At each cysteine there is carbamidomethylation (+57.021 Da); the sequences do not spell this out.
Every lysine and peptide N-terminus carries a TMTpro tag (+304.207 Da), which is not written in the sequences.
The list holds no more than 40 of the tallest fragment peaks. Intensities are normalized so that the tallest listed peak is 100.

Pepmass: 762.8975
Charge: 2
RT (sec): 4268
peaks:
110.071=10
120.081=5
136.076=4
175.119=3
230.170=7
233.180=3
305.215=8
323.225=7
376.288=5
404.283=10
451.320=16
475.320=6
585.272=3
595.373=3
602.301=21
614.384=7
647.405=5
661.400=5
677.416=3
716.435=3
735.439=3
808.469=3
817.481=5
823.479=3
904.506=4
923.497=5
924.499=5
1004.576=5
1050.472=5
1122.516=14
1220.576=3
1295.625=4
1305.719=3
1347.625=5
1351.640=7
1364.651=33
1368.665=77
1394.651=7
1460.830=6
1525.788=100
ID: VAWFDQQNGR - very high
PTMs: only the fixed ones; Formula: C62[13C]7H102N18[15N]2O19; Matched intensity: 19%; Protein match: H1.10 linker histone (H1f10, D3ZIX4); Species: Rattus norvegicus; Measured neutral mass: 1523.780 Da
Peak labels: 120.081 (imm F), 175.119 (y1), 305.215 (whole tag), 376.288 (a1), 404.283 (b1), 475.320 (b2), 585.272 (y5-NH3), 602.301 (y5), 661.400 (b3), 808.469 (b4), 923.497 (b5), 924.499 (b5 iso1), 1050.472 (y8)

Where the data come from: The sample was prepared from Rattus norvegicus. Hippocampus homogenized in 8 M urea/HEPES by sonication, reduced with TCEP, alkylated with iodoacetamide, trypsin digested; TMTpro labelled, fractionated, phosphopeptides enriched for phospho runs; analysed on Q Exactive HF. Sample conditions: material: hippocampus; time: young adult (8 weeks old at start); tmt mix: ethanol gavage and water gavage rats; fraction: 9. The peptides result from digestion with trypsin. Spectra were acquired on Q Exactive HF.